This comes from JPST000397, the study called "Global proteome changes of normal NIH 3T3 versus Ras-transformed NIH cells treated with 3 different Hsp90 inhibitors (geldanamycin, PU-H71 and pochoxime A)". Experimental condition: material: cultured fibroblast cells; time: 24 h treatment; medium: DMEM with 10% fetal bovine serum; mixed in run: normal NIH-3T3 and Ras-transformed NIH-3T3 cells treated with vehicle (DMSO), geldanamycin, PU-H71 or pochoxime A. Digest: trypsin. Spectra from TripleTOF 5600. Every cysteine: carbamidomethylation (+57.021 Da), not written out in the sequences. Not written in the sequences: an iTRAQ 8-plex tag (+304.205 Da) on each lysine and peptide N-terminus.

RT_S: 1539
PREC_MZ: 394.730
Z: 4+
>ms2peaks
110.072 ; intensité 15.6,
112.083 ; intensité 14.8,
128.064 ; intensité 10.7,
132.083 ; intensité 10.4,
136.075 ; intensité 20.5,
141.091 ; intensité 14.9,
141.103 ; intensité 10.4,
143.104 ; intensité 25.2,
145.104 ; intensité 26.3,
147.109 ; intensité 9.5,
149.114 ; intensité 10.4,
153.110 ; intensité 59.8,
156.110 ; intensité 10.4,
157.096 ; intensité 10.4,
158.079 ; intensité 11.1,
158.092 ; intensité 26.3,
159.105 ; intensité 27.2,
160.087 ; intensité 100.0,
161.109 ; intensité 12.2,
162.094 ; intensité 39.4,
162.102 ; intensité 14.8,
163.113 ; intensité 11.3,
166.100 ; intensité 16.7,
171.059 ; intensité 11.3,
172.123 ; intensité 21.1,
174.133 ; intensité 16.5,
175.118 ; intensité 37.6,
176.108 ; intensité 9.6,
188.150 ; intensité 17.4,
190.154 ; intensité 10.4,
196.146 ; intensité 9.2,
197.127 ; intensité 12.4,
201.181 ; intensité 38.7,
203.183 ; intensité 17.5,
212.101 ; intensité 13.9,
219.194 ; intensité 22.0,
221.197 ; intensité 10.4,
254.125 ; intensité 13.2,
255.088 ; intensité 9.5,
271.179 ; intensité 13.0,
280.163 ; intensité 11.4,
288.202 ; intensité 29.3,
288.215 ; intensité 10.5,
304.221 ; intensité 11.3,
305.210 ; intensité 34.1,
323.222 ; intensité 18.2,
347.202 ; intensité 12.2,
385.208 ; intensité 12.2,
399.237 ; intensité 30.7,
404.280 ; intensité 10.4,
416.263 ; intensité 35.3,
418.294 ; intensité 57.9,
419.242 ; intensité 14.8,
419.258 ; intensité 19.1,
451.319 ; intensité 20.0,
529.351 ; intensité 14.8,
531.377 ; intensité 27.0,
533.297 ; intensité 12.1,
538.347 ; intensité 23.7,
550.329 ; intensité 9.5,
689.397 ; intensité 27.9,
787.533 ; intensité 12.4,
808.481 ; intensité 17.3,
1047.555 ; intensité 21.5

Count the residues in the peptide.
Residue count: 10.

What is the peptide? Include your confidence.
1) NNRFPNLQLR, very strong

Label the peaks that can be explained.
158.09  y1-NH3
175.12  y1
271.18  y2-NH3
288.20  y2
305.21  intact tag
399.24  y3-NH3
416.26  y3
419.26  b1
529.35  y4
533.30  b2
689.40  b3
1047.56  b6

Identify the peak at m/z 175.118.
m/z 175.118 is labelled y1, which refers to the last residue (R), charge 1+.

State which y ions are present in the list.
y1, y2, y3 and y4.